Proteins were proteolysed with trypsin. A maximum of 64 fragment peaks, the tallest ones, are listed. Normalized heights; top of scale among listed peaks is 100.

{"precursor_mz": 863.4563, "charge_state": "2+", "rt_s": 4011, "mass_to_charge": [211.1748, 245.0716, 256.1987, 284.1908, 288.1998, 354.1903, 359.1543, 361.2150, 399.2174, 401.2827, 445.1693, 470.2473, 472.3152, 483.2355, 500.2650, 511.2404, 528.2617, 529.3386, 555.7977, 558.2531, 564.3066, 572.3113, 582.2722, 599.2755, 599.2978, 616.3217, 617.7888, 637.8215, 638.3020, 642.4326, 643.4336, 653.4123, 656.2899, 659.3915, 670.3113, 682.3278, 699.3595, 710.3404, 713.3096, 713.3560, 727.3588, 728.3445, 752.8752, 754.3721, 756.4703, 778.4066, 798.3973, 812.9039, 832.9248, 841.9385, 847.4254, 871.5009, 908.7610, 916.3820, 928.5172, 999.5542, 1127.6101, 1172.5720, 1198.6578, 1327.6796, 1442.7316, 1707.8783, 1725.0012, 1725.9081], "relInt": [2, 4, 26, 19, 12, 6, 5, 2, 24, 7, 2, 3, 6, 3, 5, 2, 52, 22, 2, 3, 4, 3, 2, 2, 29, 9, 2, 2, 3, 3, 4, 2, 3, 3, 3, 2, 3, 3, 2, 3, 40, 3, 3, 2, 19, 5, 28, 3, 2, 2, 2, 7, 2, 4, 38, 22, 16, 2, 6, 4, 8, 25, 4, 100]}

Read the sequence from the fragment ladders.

Precursor m/z = 863.4563, charge = 2+, neutral mass = 1724.898 Da.

y series read C-terminus first; origin at water plus a proton (19.018):
y2 288.1998: +269.1820 = a gap that fits L/I + R (order open)
y3 401.2827: +113.0829 = L/I
y4 472.3152: +71.0325 = A
y5 529.3386: +57.0234 = G
y6 642.4326: +113.0940 = L/I
y7 756.4703: +114.0377 = N
y8 871.5009: +115.0306 = D
y9 928.5172: +57.0163 = G
y10 999.5542: +71.0370 = A
y11 1127.6101: +128.0559 = Q
y12 1198.6578: +71.0477 = A
y14 1442.7316: +244.0738 = a gap that fits D + E, or M(+15.99) + P (order open)
Between the last y ion and the whole peptide (MH+): 283.17 = an unassigned stretch

b ladder (N-terminus first), start = proton (1.007):
b 284.1908: +283.1835 = an unassigned stretch
b 399.2174: +115.0266 = D
b 528.2617: +129.0443 = E
b 599.2978: +71.0361 = A
b 727.3588: +128.0610 = Q
b 798.3973: +71.0385 = A

These singly charged ions give only part of the sequence: (283.1835 Da)DEAQAGDNLGAL(269.1820 Da). Read L as L or I.

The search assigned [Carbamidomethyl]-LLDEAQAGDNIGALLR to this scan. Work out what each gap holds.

283.1835 Da is [Carbamidomethyl]-LL, whose residues add up to 283.190.
269.1820 Da is LR, whose residues add up to 269.185.
The whole peptide comes to 1724.906 Da, against 1724.898 measured.

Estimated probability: 90%
Explained peaks:
1725.9081,precursor
528.2617,b4
727.3588,b6
928.5172,y9
599.2978,b5
798.3973,b7
256.1987,a2
399.2174,b3
529.3386,y5
999.5542,y10
284.1908,b2
756.4703,y7
1127.6101,y11
288.1998,y2
1442.7316,y14
401.2827,y3
871.5009,y8
1198.6578,y12
472.3152,y4
500.2650,a4
778.4066,y15^2
1327.6796,y13
564.3066,y11^2
699.3595,a6
642.4326,y6
713.3560,y14-NH3^2
710.3404,b6-NH3
555.7977,y11-NH3^2